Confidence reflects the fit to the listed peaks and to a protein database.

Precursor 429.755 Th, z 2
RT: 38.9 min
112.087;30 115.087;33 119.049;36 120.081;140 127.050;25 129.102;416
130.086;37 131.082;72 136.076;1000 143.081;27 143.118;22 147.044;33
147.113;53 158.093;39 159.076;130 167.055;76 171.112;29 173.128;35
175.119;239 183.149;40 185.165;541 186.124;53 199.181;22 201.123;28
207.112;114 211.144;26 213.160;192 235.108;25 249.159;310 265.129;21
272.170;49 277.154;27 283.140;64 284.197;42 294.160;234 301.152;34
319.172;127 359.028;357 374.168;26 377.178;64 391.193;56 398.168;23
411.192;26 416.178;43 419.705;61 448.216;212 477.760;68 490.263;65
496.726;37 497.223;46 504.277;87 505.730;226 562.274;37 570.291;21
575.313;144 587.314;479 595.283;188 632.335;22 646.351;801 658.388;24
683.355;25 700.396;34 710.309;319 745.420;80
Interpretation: LVAALSER
How sure: 0.99
Alternatives: none close
Matched intensity: 28%
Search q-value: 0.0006
Protein match: Uncharacterized protein (MARPO_0137s0028, A0A2R6W725)
Protein positions: 82-89
Labelled peaks:
- y1, 175.12
- y3, 391.19
- y4, 504.28
- y5, 575.31
- y6, 646.35
- y7, 745.42
- b2, 213.16
- b3, 284.20
- y1-NH3, 158.09
- y3-NH3, 374.17
- a2, 185.17
- Imm-R-NH3, 112.09
Looks chimeric with: SALPLSDR (2+, m/z 429.74): b2 159.08, y3 377.18, y4 490.26, y5 587.31, y6 700.40

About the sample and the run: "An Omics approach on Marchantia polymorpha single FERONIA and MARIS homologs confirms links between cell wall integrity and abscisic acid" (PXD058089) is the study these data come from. Sample species: Marchantia polymorpha. Experimental condition: run type: fraction series; material: thallus with rhizoids; pooled conditions: Tak-1, Tak-2, Mpfer-1, Mpmri-1; extract: strong cation exchange fractionation; fraction: SCX fraction 7. Proteins were subjected to digestion with trypsin. Tandem mass spectra were obtained on Q Exactive Plus by means of HCD fragmentation.